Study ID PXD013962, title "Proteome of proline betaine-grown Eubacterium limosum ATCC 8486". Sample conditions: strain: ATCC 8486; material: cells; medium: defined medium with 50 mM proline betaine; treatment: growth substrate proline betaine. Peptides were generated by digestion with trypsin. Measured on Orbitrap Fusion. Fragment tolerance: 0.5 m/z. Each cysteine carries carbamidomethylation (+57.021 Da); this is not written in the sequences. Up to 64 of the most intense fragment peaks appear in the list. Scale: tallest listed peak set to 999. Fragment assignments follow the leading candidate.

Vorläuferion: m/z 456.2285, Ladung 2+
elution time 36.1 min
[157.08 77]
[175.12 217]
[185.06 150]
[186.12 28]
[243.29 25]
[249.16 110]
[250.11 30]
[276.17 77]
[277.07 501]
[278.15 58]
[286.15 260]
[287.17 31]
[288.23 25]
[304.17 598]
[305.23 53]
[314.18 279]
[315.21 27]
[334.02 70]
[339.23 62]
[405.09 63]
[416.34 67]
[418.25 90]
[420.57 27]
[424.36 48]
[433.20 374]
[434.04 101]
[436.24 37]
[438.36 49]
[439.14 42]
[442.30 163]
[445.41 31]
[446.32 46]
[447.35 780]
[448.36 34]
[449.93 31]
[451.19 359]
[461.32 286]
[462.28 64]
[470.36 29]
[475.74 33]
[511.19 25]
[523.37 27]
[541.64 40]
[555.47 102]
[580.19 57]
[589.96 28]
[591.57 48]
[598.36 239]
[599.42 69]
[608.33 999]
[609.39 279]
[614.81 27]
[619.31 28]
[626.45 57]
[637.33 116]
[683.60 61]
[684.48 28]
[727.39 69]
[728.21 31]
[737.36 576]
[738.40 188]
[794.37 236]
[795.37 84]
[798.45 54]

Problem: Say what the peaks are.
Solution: 175.12 y2; 185.06 b2; 286.15 a3 or y3-H2O; 304.17 y3; 314.18 b3; 447.35 parent-H2O^2; 451.19 y4; 461.32 b4; 462.28 b4 isotope; 598.36 y5; 599.42 y5 isotope; 608.33 b5; 609.39 b5 isotope; 727.39 y6; 728.21 y6 isotope; 737.36 b6; 738.40 b6 isotope; 794.37 b7; 795.37 b7 isotope

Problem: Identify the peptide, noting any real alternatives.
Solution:
1. AIEFFEGV - 0.99

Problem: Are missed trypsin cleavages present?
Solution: No site was missed.

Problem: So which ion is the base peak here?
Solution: Assignment for m/z 608.33: b5, i.e. the first 5 residues (AIEFF), charge 1+.